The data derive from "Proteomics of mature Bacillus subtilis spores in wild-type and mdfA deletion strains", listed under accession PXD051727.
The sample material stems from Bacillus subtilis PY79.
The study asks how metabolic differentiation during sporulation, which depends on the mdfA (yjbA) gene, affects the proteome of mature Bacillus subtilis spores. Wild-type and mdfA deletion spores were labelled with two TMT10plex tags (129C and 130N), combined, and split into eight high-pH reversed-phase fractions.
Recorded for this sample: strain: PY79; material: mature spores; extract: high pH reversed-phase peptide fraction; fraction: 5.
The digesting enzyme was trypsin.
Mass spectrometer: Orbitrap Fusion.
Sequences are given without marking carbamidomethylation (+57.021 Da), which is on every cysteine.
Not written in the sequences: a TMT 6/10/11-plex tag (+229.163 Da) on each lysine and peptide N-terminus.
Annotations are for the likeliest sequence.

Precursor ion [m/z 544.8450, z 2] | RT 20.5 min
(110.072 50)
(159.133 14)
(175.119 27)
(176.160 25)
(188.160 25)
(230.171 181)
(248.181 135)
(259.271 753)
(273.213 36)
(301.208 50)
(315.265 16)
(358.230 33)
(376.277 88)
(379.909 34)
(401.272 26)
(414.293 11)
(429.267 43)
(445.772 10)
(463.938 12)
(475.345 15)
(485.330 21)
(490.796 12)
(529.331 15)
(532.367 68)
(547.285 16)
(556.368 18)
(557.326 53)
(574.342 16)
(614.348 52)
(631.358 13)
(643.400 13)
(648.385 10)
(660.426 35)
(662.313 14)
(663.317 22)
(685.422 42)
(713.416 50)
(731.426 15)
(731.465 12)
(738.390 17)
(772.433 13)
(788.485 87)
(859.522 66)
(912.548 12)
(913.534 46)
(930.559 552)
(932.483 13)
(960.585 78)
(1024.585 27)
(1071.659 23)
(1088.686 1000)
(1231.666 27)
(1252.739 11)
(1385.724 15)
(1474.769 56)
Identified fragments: {"1088.686": "prec", "230.171": "cleaved tag", "376.277": "y1", "788.485": "y6", "532.367": "y3", "557.326": "b4", "614.348": "b5", "301.208": "b1", "713.416": "b6", "429.267": "b3", "685.422": "a6", "273.213": "a1", "660.426": "y4", "358.230": "b2", "401.272": "a3", "475.345": "y2", "529.331": "a4", "643.400": "y4-NH3", "731.465": "y5"}
Leading candidate: AGAQGVK
How sure: 99%
Modified residues: only the fixed ones
Formula: C42[13C]8H87N11[15N]2O13
Calculated monoisotopic mass: 1087.6755 Da
Error: -0.1 ppm
Explained intensity: 46%
Bond coverage: 6 of 6
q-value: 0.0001
Organism: Bacillus subtilis